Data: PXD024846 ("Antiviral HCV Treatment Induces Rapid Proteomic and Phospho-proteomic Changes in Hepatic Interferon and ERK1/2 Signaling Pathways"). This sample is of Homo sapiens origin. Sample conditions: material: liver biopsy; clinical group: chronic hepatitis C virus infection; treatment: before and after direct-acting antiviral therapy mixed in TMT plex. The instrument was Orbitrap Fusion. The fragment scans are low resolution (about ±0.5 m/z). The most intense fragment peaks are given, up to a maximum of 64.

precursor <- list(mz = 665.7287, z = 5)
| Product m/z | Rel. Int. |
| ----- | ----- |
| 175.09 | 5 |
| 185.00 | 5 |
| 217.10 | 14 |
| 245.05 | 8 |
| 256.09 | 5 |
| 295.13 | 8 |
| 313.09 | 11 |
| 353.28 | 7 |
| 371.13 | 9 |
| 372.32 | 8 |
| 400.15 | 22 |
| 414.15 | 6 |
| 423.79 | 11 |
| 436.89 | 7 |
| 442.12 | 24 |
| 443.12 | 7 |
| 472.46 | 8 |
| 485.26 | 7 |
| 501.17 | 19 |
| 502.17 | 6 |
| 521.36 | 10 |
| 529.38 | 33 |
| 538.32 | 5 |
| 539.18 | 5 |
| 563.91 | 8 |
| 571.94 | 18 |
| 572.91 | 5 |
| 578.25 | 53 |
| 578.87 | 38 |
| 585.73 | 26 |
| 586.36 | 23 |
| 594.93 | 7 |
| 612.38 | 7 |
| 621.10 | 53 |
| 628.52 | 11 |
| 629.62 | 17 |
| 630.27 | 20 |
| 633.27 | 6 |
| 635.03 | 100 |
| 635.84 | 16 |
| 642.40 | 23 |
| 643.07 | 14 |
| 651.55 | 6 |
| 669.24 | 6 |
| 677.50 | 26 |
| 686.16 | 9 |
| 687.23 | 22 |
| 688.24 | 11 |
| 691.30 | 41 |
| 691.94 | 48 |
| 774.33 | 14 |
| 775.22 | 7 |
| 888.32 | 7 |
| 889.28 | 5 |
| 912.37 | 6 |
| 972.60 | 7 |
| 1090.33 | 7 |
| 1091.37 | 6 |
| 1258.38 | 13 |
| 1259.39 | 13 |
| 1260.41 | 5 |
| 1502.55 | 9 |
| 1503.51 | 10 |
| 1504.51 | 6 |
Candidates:
1) [TMT6plex]-SK[TMT6plex]S[Phospho]EANLIPSQEPFPASDNSGETPQR - low
2) [TMT6plex]-S[Phospho]K[TMT6plex]SEANLIPSQEPFPASDNSGETPQR - low
Protein match: Acetyl-CoA carboxylase 2 (ACACB, O00763)
Neutral mass: 3323.607 Da
Assignments for the first candidate:
- y1, 175.09
- y3, 400.15
- y4, 501.17
- y5, 630.27
- y6, 687.23
- y7, 774.33
- y8, 888.32
- y10, 1090.33
- y12, 1258.38
- y12 2+, 629.62
- y14, 1502.55
- y18 2+, 972.60
- b5 2+, 521.36
- b6 2+, 578.25
- b7 2+, 635.03
- y5-H2O, 612.38
- y6-H2O, 669.24
- b4-H3PO4 2+, 436.89
- b5-H3PO4 2+, 472.46
- b6-H3PO4 2+, 529.38
- b7-H3PO4 2+, 585.73
- b8-H3PO4 2+, 642.40
- b8 2+ or b9-H3PO4 2+, 691.30
- y6 iso1, 688.24
- y7 iso1, 775.22
- y8 iso1, 889.28
- y10 iso1, 1091.37